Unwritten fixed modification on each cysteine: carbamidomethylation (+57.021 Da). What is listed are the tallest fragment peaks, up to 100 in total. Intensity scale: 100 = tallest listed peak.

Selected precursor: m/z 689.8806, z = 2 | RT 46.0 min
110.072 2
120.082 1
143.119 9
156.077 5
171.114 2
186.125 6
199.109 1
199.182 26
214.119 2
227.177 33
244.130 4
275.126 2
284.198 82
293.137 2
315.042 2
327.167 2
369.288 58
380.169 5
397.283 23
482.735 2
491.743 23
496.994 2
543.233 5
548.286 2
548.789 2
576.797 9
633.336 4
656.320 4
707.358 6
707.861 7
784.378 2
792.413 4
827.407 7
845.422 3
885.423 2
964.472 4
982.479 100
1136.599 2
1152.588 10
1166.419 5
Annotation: {"110.072": "H immonium", "143.119": "internal LG-CO", "156.077": "y1", "171.114": "internal LG", "199.109": "internal PT", "199.182": "a2", "227.177": "b2", "275.126": "y2-H2O", "284.198": "b3", "293.137": "y2", "327.167": "internal PTQ", "369.288": "a4", "380.169": "y3", "397.283": "b4", "482.735": "y8-H2O++", "491.743": "y8++", "543.233": "y4", "548.286": "y9++", "548.789": "y9++ 13C", "576.797": "y10++", "633.336": "y11++", "656.320": "y5", "784.378": "y6", "885.423": "y7", "964.472": "y8-H2O", "982.479": "y8", "1152.588": "y10"}
Peptide call: ILGIPTQLYSHH
Assignment confidence: near certain
Mods: none; Elemental formula: C64H99N17O17; Calculated mass: 1377.7405 Da; Precursor error: +4.5 ppm; Matched intensity: 89%; Taxon: Homo sapiens; Neutral mass: 1377.747 Da; Order not shown by the fragments: none

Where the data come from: The specimen is from Homo sapiens. Which fragmentation method? HCD.